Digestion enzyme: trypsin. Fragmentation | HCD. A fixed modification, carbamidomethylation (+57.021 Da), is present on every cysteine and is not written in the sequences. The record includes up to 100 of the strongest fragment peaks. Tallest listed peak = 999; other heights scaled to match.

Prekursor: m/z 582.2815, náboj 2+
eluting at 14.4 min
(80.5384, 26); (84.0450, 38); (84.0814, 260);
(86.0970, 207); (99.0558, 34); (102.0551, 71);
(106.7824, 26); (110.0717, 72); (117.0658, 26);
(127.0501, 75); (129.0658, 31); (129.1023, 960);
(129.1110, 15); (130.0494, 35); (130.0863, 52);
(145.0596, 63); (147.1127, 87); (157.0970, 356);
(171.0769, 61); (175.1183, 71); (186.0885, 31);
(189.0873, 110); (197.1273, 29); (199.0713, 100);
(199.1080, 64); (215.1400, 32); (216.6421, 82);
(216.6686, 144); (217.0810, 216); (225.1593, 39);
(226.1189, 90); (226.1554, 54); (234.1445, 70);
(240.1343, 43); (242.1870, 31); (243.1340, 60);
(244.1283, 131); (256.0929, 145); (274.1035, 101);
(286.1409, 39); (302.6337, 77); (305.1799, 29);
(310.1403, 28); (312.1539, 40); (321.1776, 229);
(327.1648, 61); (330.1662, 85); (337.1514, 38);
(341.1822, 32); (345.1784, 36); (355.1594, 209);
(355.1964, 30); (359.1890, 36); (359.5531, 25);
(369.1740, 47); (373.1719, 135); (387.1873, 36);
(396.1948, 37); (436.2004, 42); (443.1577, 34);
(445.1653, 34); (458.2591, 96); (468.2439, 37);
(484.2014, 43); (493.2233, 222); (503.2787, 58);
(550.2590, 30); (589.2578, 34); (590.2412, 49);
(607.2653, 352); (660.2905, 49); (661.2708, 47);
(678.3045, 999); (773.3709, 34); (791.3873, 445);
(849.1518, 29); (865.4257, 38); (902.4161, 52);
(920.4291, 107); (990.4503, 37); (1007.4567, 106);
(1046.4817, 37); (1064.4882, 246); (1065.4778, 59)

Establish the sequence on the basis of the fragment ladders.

The precursor is at m/z 582.2815, its charge is 2+, and its neutral mass is 1162.548 Da.

The y ladder begins at 19.018 (water plus a proton) and is read from the C-terminus:
y1 147.1127: +128.0949 = K
y2 234.1445: +87.0318 = S
y3 321.1776: +87.0331 = S
y4 436.2004: +115.0228 = D
y5 493.2233: +57.0229 = G
y6 607.2653: +114.0420 = N
y7 678.3045: +71.0392 = A
y8 791.3873: +113.0828 = L/I
y9 920.4291: +129.0418 = E
y10 1007.4567: +87.0276 = S
y11 1064.4882: +57.0315 = G
What is left from the last y ion to MH+: 99.07 = V

b ladder, starting at 1.007 for a proton, read from the N-terminus:
b? 157.0970: +156.0897 = possibly R, or G + V
b? 244.1283: +87.0313 = S
b? 373.1719: +129.0436 = E

VGSEIANGDSSK, calculated mass 1162.547 Da, is the peptide that was matched. Telling L from I takes more than these masses.

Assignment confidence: 99%
Explained peaks: 84.05 -> imm. E-H2O, 84.08 -> imm. K-NH3, 86.10 -> imm. L/I, 102.06 -> imm. E, 117.07 -> internal-GS-CO, 127.05 -> internal-GS-H2O, 129.10 -> a2, 130.09 -> y1-NH3, 145.06 -> internal-GS, 147.11 -> y1, 157.10 -> b2, 186.09 -> internal-AN, 189.09 -> internal-SE-CO, 199.07 -> internal-SE-H2O, 215.14 -> internal-EI-CO, 217.08 -> internal-SE, 226.12 -> b3-H2O, 234.14 -> y2, 243.13 -> internal-EI, 244.13 -> b3, 256.09 -> internal-GSE-H2O, 274.10 -> internal-GSE, 312.15 -> internal-SEI-H2O, 321.18 -> y3, 330.17 -> internal-SEI, 345.18 -> a4, 355.16 -> b4-H2O, 373.17 -> b4, 387.19 -> y8-H2O²⁺, 396.19 -> y8²⁺, 436.20 -> y4, 468.24 -> b5-H2O, 493.22 -> y5, 589.26 -> y6-H2O, 590.24 -> y6-NH3, 607.27 -> y6, 660.29 -> y7-H2O, 661.27 -> y7-NH3, 678.30 -> y7, 773.37 -> y8-H2O, 791.39 -> y8, 902.42 -> y9-H2O, 920.43 -> y9, 1007.46 -> y10, 1046.48 -> y11-H2O, 1064.49 -> y11